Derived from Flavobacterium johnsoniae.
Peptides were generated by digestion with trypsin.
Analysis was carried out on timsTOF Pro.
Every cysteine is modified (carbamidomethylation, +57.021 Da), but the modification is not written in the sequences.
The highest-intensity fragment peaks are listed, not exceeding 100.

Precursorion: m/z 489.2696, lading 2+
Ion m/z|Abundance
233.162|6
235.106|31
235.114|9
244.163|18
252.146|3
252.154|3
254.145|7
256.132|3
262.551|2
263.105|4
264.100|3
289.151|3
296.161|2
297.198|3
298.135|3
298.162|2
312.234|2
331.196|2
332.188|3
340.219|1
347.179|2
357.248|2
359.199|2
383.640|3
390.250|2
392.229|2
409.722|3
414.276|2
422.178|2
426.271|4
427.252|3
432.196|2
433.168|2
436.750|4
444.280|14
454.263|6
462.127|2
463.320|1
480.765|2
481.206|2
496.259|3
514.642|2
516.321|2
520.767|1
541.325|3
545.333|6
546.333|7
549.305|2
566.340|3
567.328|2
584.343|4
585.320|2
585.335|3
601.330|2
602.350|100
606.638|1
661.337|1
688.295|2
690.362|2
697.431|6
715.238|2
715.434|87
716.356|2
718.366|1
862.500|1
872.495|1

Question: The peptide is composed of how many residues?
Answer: It has 9 residues.

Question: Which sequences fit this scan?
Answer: DFLGTSLPK
ID confidence: secure, 99%

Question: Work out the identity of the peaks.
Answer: 235.106 is a2; 244.163 is y2; 263.105 is b2; 340.219 is y3-NH3; 357.248 is y3; 426.271 is y4-H2O; 427.252 is y4-NH3; 444.280 is y4; 545.333 is y5; 584.343 is y6-H2O; 585.320 is y6-NH3; 602.350 is y6; 697.431 is y7-H2O; 715.434 is y7; 716.356 is b7-H2O; 862.500 is y8

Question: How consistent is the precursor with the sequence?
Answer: Since the calculated m/z is 489.2687, the error works out to +1.7 ppm.

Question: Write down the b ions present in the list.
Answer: b2.

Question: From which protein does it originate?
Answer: TonB-linked outer membrane protein, SusC/RagA family (SAMN05444388_101374, A0A1M5GE35), residues 877 to 885.